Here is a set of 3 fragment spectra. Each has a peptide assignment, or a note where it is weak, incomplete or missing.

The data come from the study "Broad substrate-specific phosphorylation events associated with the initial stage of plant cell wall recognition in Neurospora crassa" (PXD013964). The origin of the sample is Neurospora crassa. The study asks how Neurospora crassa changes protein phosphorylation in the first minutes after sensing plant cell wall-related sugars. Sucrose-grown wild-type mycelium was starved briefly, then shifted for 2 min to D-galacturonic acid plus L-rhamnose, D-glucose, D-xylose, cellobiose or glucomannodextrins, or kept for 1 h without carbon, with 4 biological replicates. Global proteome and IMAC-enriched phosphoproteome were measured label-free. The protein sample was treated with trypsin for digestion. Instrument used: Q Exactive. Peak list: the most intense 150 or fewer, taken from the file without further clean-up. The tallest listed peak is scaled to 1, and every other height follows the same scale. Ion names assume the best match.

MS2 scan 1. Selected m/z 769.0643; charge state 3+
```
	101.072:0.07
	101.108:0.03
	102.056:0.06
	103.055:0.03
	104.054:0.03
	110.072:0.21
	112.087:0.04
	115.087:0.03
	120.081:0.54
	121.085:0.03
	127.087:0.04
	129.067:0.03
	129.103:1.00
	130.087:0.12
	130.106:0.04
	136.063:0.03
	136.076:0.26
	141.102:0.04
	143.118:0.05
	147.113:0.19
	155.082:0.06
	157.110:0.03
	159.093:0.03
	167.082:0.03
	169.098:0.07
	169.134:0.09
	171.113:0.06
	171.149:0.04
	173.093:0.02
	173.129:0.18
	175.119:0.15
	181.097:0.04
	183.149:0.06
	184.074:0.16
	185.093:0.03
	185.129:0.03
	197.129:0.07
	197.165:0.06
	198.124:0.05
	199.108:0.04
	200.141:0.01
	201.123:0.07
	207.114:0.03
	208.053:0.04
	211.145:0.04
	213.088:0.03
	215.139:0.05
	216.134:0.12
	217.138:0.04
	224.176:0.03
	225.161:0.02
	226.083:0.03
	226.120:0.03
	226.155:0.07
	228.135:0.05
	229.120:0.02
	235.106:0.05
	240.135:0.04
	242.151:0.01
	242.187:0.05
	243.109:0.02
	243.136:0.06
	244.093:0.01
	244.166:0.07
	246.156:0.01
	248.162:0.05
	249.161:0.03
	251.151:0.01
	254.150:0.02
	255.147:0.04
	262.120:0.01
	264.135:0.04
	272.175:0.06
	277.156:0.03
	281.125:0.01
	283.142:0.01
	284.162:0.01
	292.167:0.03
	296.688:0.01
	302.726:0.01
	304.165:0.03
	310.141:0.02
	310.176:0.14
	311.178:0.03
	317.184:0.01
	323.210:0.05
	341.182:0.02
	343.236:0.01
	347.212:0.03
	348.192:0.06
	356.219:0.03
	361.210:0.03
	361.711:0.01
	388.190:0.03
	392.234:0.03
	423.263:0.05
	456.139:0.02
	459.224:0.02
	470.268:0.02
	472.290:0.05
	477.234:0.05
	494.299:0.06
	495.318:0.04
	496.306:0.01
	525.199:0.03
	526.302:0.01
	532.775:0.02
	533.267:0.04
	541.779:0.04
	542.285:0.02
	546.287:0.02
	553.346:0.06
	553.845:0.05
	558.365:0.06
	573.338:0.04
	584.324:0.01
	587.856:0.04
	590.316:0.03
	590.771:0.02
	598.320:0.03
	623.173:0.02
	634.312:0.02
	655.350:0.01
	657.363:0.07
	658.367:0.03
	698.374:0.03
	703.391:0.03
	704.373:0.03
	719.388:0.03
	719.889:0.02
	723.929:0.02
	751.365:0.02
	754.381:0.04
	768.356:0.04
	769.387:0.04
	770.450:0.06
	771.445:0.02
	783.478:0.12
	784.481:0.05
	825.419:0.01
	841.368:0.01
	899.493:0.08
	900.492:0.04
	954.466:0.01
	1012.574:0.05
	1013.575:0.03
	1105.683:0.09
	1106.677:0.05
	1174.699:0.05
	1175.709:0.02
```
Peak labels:
mz,ion
129.103,y(1)-H2O
136.076,Imm-Y
147.113,y(1)
310.176,y(2)
130.087,y(1)-NH3
899.493,y(7)
657.363,y(5)
102.056,Imm-E
494.299,y(4)
558.365,b(5)
423.263,y(3)
242.187,b(2)
1012.574,y(8)
541.779,b(10)-H3PO4^2
130.106,y(1)-H2O+i
900.492,y(7)+i
658.367,y(5)+i
311.178,y(2)+i
598.320,b(11)-H3PO4^2
292.167,y(2)-H2O
101.108,a(1)
224.176,b(2)-H2O
719.388,b(13)-H3PO4^2
1013.575,y(8)+i
719.889,b(13)-H3PO4^2+i
225.161,b(2)-NH3
590.771,b(10)^2
542.285,b(10)-H3PO4^2+i
343.236,b(3)
825.419,y(14)-H3PO4^2
Proposed peptides: {"KLTSKPS(+79.97)NEDLLEIYALYK": "strong", "KLTS(+79.97)KPSNEDLLEIYALYK": "very weak"}
The fragments leave the site open.
PTMs: phosphorylation on S7
Order not shown by the fragments: K1-L2, S4-K5, P6-D10, E13-I14

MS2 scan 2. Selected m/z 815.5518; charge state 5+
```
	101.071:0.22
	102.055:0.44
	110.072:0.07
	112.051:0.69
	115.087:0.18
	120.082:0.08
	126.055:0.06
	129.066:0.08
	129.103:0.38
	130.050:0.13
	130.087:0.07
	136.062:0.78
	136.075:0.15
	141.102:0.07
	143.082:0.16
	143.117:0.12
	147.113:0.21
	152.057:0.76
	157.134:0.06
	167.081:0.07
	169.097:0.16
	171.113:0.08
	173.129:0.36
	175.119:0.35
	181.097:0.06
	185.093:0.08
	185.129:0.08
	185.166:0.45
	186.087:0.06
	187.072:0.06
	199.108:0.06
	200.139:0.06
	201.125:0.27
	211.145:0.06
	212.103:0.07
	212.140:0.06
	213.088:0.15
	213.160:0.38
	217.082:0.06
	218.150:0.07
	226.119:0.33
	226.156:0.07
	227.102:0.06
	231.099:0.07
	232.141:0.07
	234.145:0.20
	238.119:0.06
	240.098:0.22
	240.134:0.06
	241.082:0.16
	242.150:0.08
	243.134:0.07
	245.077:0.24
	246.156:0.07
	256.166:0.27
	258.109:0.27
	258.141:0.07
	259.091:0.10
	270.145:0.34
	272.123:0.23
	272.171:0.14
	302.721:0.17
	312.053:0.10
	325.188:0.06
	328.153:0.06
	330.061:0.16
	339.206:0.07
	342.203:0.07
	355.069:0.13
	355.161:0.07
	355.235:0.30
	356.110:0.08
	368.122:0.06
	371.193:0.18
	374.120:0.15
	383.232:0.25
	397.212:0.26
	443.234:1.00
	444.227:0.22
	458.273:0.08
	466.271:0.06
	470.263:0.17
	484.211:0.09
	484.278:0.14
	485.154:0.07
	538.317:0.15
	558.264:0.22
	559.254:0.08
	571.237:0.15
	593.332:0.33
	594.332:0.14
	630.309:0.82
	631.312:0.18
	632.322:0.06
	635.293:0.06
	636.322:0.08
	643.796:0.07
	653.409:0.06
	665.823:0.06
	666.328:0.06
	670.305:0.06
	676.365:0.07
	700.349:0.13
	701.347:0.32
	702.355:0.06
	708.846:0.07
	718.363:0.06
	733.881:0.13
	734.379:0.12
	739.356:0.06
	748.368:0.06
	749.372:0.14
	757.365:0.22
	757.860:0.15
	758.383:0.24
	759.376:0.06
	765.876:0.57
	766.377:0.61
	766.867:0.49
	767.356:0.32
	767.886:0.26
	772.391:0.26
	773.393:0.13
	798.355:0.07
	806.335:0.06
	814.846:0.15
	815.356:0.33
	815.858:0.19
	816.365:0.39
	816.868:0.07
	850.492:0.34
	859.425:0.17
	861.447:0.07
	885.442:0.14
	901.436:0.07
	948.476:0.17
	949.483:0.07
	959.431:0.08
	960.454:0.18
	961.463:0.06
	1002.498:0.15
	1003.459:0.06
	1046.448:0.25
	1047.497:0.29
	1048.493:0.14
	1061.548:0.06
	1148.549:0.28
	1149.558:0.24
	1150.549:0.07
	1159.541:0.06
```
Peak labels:
mz,ion
630.309,y(5)
102.055,Imm-E
129.103,y(1)-H2O
701.347,y(6)
355.235,b(4)
256.166,b(3)
772.391,y(7)
101.071,Imm-Q
147.113,y(1)
631.312,y(5)+i
115.087,a(2)
143.082,b(2)
773.393,y(7)+i
901.436,y(8)
130.087,y(1)-NH3
702.355,y(6)+i
Proposed peptides: {"AAIVNGQTEPTEDQVQAGEEDEEEEDEETEAAPQEEK": "weak"}

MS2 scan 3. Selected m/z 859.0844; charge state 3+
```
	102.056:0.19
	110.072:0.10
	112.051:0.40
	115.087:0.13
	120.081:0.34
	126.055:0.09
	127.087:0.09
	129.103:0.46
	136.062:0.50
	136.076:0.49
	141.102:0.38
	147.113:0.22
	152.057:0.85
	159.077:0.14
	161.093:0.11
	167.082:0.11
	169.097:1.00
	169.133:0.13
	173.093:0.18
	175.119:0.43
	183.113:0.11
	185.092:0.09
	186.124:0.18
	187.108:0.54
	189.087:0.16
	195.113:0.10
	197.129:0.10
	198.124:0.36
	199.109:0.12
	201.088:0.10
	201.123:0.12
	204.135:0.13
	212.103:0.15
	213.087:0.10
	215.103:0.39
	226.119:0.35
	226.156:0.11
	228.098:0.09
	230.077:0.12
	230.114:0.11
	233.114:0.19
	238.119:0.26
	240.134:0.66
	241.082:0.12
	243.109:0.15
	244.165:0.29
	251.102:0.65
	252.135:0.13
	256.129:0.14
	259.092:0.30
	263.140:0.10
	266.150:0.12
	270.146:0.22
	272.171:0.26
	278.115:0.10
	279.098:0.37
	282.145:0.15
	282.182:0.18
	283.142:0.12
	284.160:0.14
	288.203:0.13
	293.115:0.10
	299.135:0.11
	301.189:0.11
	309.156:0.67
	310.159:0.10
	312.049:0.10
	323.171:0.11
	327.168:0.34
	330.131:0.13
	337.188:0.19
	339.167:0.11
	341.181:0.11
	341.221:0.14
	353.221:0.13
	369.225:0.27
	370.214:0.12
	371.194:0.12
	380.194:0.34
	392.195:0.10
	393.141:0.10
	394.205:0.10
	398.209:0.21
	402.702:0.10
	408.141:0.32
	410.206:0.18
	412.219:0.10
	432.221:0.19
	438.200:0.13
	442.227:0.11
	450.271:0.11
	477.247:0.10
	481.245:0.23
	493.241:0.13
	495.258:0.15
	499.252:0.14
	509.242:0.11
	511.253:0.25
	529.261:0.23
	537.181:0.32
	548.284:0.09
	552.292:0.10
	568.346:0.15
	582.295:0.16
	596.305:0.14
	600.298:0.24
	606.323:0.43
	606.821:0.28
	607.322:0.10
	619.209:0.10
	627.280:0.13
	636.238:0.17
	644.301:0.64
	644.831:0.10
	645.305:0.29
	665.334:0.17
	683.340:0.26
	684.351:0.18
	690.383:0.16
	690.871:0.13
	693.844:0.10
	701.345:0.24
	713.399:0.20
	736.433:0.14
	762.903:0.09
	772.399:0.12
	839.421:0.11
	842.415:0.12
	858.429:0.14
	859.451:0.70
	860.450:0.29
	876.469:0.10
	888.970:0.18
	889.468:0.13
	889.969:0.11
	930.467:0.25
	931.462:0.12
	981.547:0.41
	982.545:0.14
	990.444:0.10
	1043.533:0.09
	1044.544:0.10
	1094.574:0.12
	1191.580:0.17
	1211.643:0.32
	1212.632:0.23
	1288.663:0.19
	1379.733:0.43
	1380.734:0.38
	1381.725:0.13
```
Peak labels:
mz,ion
240.134,int(PAA)
644.301,y(6)
187.108,y(2)-NH3
129.103,y(1)-H2O
1379.733,y(14)
606.323,y(12)^2
1380.734,y(14)+i
327.168,int(PAAS)
1211.643,y(12)
645.305,y(6)+i
606.821,y(12)^2+i
238.119,int(SAP-H2O)
930.467,y(9)
701.345,b(8)-H3PO4
600.298,b(7)-H3PO4
529.261,b(6)-H3PO4
147.113,y(1)
270.146,int(ATP)
432.221,y(4)
337.188,int(APAP)
888.970,y(19)^2
186.124,y(2)-H2O
282.182,int(PAL)
189.087,b(2)
212.103,int(SAA-H2O)
568.346,int(PALASK)
495.258,int(PAASAP)
284.160,b(3)-H2O
256.129,int(SAP)
627.280,y(6)-NH3
353.221,int(APAL)
204.135,y(2)
889.468,y(19)^2+i
252.135,int(ATP-H2O)
772.399,y(7)
371.194,b(4)-H3PO4
266.150,int(PAP)
931.462,y(9)+i
889.969,y(19)^2+2i
161.093,a(2)
230.114,int(SAA)
341.181,int(KPD)
450.271,int(PAPAL)
607.322,y(12)^2+2i
Proposed peptides: {"TSLS(+79.97)SAATPAASAPAPALASKPDNNGK": "very weak", "TSLSS(+79.97)AATPAASAPAPALASKPDNNGK": "very weak", "TSLSSAAT(+79.97)PAASAPAPALASKPDNNGK": "very weak"}
The fragments leave the site open.